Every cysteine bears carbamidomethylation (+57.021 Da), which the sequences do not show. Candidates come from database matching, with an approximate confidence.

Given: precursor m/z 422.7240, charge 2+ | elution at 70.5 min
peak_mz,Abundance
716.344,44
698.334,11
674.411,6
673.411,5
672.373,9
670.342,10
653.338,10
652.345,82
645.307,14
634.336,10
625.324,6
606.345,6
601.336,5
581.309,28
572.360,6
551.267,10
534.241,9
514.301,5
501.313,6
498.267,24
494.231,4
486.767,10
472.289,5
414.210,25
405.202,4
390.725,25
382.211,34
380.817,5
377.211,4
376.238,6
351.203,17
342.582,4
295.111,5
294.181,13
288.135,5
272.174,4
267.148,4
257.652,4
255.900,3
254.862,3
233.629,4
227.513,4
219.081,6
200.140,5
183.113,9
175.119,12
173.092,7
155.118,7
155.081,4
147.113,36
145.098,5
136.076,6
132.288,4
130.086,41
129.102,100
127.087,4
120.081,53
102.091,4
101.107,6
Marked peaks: 147.113 is y1, 294.181 is y2, 351.203 is y3, 498.267 is y4, 645.307 is y5, 716.344 is y6, 200.140 is b2, 551.267 is b5, 698.334 is b6, 129.102 is y1-18, 130.086 is y1-17, 581.309 is y5-64, 652.345 is y6-64, 183.113 is b2-17, 534.241 is b5-17, 634.336 is b6-64, 101.107 is a1, 670.342 is a6, 390.725 is precursor-64^2, 414.210 is precursor-17^2, 120.081 is F immonium
Shortlist:
1. KAM[Oxidation]FGFK | 99%
Theoretical neutral mass: 843.4313 Da
Explained intensity: 71%
Bonds covered: 6 of 6
Taxon: Saccharomyces cerevisiae
Observed mass: 843.433 Da
Cleavage: one end was not made by the enzyme

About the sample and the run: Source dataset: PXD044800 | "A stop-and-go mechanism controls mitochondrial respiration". Organism of origin: Saccharomyces cerevisiae. The study asks how assembly of respiratory complex IV and ATP synthase (complex V) is coordinated in yeast mitochondria, identifying the protein Mra1 as a brake on complex IV assembly. Mitochondria from wild-type and knockout yeast were analysed by complexome profiling (blue-native gel slices) and by differential label-free proteomics of triplicate mitochondrial preparations. Sample conditions: material: mitochondria. Proteins were digested with trypsin. The data come from Orbitrap Exploris 480.